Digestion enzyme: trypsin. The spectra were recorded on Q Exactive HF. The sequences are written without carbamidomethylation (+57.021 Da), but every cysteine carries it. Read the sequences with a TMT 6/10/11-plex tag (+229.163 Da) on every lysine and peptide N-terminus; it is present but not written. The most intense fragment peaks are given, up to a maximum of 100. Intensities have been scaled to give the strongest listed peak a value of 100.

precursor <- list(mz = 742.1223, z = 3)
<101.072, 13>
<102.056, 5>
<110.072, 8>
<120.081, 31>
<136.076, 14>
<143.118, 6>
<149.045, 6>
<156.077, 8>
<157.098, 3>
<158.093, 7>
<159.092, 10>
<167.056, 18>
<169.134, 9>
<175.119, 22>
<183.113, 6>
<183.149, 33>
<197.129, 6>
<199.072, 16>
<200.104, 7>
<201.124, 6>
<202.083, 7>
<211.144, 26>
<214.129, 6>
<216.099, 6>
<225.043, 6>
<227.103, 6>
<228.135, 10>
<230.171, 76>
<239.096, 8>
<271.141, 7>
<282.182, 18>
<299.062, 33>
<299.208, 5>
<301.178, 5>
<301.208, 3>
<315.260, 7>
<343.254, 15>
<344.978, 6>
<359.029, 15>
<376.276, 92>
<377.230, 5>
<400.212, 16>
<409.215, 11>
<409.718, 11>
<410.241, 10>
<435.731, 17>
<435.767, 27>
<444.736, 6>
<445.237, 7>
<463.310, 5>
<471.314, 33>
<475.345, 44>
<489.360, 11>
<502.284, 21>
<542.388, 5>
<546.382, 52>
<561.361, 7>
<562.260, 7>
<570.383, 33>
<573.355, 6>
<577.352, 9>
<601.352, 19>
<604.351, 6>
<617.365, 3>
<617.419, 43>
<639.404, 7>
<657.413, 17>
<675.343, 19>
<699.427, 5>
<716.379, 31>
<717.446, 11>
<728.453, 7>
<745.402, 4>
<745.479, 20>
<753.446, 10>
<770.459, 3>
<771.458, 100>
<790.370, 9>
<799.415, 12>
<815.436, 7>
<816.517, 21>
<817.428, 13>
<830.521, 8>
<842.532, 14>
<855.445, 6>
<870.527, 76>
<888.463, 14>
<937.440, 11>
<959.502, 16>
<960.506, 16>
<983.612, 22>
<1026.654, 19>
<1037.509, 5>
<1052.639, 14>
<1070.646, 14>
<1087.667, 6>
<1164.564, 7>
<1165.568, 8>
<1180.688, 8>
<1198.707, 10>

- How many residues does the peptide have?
  Residues: 17.

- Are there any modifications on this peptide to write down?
  The answer is no.

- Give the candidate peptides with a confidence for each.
  LQVSNVLSQPLAQAAVK
Probability correct: 0.99

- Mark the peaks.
  b(5) (771.458) | y(1) (376.276) | intact tag (230.171) | b(6) (870.527) | y(3) (546.382) | y(2) (475.345) | y(4) (617.419) | b(3) (570.383) | b(2) (471.314) | int. PL-CO (183.149) | int. PL (211.144) | b(7) (983.612) | y(6) (816.517) | y(5) (745.479) | y(8) (1026.654) | int. PLA (282.182) | b(4) (657.413) | b(1) (343.254) | b(8)-H2O (1052.639) | a(6) (842.532) | b(8) (1070.646) | imm. Q (101.072) | b(9) (1198.707) | int. QPLA (410.241) | b(5)-H2O (753.446) | int. QV (228.135) | b(9)-H2O (1180.688) | y(5)-NH3 (728.453) | int. AQA (271.141) | int. SN (202.083) | a(1) (315.260) | b(4)-H2O (639.404) | int. AQ (200.104) | int. SQ (216.099) | int. LS (201.124) | int. LS-H2O (183.113) | a(3) (542.388)
Another precursor seems to contribute: GTGGVDTAAVGAVFDISNADR (3+), giving y(1) (175.119) | b(4) (502.284) | y(5) (562.260) | b(5) (601.352) | y(6) (675.343) | b(6) (716.379) | y(7) (790.370) | b(7) (817.428) | b(8) (888.463) | y(8) (937.440) | b(9) (959.502) | y(11) (1164.564)